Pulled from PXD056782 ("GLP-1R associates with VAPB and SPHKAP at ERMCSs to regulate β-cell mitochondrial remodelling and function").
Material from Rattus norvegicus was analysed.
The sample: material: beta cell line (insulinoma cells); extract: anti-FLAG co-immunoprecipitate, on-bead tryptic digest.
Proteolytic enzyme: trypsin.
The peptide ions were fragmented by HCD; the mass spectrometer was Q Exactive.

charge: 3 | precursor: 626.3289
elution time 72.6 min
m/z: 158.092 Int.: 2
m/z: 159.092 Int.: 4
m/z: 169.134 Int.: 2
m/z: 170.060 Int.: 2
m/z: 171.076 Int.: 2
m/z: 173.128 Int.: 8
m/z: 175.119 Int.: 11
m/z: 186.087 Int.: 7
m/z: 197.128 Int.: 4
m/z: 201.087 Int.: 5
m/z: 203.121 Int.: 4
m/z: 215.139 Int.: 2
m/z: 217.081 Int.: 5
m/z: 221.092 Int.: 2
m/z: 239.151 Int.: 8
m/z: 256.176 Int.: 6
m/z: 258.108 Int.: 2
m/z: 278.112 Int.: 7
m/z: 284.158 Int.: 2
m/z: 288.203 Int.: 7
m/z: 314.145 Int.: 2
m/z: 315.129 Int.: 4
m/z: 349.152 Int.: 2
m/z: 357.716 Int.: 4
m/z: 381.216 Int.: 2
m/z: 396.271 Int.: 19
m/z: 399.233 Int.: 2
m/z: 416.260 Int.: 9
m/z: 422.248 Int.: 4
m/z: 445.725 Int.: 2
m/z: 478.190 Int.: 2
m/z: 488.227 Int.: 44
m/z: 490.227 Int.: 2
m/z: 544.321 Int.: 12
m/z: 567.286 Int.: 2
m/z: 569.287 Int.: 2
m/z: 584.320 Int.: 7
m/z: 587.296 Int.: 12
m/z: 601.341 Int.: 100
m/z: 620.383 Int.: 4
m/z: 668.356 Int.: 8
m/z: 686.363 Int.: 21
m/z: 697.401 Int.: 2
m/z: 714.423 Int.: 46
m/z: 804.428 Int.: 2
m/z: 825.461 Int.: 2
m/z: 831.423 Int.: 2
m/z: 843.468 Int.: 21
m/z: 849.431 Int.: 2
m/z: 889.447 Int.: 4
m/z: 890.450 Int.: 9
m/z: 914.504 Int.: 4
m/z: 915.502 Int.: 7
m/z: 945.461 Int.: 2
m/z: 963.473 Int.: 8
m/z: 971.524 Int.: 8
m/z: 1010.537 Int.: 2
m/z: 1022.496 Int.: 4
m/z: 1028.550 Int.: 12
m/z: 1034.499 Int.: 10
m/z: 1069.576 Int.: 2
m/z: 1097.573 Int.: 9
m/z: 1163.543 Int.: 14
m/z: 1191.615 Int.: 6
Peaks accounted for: {"158.092": "y1-NH3", "175.119": "y1", "186.087": "int(GQ)", "201.087": "int(AE)", "221.092": "int(YG)", "239.151": "b2-NH3", "256.176": "b2", "258.108": "int(GAE)", "278.112": "int(YGG)", "288.203": "y2", "314.145": "int(GQQ)", "315.129": "int(GGAE)", "349.152": "int(YGGA)", "357.716": "y6^2", "399.233": "y3-NH3", "416.260": "y3", "488.227": "b4", "544.321": "y4", "569.287": "b5-H2O", "584.320": "y5-NH3", "587.296": "b5", "601.341": "y5", "668.356": "b6-H2O", "686.363": "b6", "697.401": "y6-NH3", "714.423": "y6", "825.461": "y7-H2O", "831.423": "b7-H2O", "843.468": "y7", "849.431": "b7", "889.447": "y16^2", "914.504": "y8", "945.461": "b9-H2O", "963.473": "b9", "971.524": "y9", "1010.537": "y10-H2O", "1028.550": "y10", "1034.499": "b10", "1163.543": "b11", "1191.615": "y11"}
First choice: VRPC(diox)VVYGGAEIGQQIR
ID confidence: 90%
Modified residues: dioxidation on C4
Explained intensity: 81%
Measured neutral mass: 1875.965 Da
Residues the ladder does not order: P3-C4